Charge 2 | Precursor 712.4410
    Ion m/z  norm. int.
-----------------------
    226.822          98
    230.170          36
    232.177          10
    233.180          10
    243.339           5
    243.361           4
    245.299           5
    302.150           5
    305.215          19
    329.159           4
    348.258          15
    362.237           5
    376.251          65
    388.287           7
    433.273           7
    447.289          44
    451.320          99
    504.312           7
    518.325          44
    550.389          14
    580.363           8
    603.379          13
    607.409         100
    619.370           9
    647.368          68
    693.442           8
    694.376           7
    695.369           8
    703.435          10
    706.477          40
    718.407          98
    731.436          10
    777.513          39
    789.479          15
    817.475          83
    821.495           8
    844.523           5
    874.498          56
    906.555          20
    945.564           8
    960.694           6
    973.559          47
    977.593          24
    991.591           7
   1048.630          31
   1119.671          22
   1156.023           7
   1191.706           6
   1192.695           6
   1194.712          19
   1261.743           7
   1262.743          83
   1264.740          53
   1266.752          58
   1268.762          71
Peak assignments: 305.215 cleaved tag, 348.258 a1, 376.251 b1, 447.289 b2, 451.320 y1, 518.325 b3, 550.389 y2, 607.409 y3, 619.370 a4, 647.368 b4, 703.435 prec-H2O(2+), 706.477 y4, 718.407 b5, 777.513 y5, 789.479 a6, 817.475 b6, 874.498 b7, 906.555 y6, 945.564 a8, 973.559 b8, 977.593 y7, 1048.630 y8
Candidate sequences:
- [TMTpro]-AAAEAVGVK[TMTpro] (prob. 0.99)
Calculated mass: 1422.8692 Da | Precursor mass error: -1.2 ppm | Share of listed intensity explained: 61% | Neutral mass: 1422.867 Da | Order not shown by the fragments: none

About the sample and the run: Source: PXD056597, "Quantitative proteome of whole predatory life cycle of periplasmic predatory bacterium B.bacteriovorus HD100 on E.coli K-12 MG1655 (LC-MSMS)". This one is from Bdellovibrio bacteriovorus HD100. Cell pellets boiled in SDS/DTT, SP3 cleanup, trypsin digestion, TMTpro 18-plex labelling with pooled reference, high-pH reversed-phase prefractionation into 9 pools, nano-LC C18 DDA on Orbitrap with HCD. Recorded for this sample: strain: HD100 and K-12 MG1655; material: cell pellet; genotype: wild type; medium: Ca/HEPES buffer. Proteins were cut into peptides with trypsin. The peptides were measured on Orbitrap Fusion Lumos.